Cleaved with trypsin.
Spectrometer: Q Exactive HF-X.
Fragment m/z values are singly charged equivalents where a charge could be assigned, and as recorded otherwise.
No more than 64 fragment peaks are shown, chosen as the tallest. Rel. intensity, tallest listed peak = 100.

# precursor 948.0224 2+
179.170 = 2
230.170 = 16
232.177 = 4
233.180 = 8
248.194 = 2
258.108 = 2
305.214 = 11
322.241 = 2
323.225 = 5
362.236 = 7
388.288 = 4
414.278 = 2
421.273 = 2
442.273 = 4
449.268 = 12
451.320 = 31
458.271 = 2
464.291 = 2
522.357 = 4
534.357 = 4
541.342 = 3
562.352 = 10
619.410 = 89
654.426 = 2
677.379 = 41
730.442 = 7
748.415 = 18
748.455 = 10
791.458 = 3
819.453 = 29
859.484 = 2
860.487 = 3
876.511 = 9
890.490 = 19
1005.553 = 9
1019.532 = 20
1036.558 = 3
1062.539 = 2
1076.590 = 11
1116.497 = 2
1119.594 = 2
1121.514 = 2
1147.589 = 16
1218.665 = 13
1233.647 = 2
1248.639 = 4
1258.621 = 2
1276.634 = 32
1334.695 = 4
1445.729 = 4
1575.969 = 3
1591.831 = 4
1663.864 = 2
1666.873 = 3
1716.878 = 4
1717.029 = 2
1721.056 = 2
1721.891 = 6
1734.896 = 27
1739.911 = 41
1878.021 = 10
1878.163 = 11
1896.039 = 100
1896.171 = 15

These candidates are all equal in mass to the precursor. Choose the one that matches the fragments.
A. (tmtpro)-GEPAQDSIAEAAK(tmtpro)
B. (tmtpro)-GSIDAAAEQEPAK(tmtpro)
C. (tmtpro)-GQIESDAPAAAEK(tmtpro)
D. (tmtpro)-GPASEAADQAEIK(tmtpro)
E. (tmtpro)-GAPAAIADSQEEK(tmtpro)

It's B: (tmtpro)-GSIDAAAEQEPAK(tmtpro).

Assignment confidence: high
Peaks accounted for: 258.108 (int. EQ), 305.214 (intact tag), 362.236 (b1), 421.273 (a2), 449.268 (b2), 451.320 (y1), 522.357 (y2), 534.357 (a3), 562.352 (b3), 619.410 (y3), 677.379 (b4), 730.442 (y4-H2O), 748.415 (b5), 748.455 (y4), 791.458 (a6), 819.453 (b6), 859.484 (y5-NH3), 876.511 (y5), 890.490 (b7), 1005.553 (y6), 1019.532 (b8), 1076.590 (y7), 1119.594 (a9), 1147.589 (b9), 1218.665 (y9), 1248.639 (a10), 1258.621 (b10-H2O), 1276.634 (b10)